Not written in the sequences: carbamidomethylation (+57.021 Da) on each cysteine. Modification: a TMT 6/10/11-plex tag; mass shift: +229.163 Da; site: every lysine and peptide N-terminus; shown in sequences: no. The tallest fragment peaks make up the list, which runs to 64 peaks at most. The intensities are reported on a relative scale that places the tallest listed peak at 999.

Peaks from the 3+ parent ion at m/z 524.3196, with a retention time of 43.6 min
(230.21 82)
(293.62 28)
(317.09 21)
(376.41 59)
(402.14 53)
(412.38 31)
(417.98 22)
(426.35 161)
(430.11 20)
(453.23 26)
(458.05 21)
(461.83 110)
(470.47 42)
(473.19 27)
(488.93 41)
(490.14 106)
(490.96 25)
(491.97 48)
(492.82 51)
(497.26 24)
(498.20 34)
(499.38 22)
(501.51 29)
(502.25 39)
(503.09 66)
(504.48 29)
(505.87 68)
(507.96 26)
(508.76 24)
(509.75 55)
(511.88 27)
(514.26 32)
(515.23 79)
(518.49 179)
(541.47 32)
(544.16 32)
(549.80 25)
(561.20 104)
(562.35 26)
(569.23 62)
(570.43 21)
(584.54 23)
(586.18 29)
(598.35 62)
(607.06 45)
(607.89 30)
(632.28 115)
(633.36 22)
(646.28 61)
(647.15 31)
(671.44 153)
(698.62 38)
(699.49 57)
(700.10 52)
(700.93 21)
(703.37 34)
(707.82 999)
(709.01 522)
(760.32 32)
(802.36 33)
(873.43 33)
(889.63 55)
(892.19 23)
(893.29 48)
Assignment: SLRPQGAAANK
Conf.: 99%
Modifications: only the fixed ones | Chemical formula: C62[13C]8H121N19[15N]2O19 | Bond coverage: 7 of 10 | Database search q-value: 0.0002 | Source protein: Uncharacterized protein (PAPYR_1460, A0ABQ8URN7) | Organism: Paratrimastix pyriformis | Neutral mass: 1569.937 Da | Stretches of unproven order: R3-Q5, N10-K11
Fragment ions: 490.14 is y2 +NK; 561.20 is y3 +A; 632.28 is y4 +A; 703.37 is y5 +A; 760.32 is y6 +G; 317.09 is b1 +S; 430.11 is b2 +L; 402.14 is a2; 518.49 is prec-H2O^3; 490.96 is y2 13C; 562.35 is y3 13C; 633.36 is y4 13C

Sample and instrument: The sample analysed here came from Paratrimastix pyriformis. Experimental condition: material: cells; tmt channels: differential centrifugation subcellular fractions (LOPIT). Digest: trypsin. Mass spectrometer: Orbitrap Fusion. Fragmentation method: CID. Fragment m/z values are accurate only to about 0.5.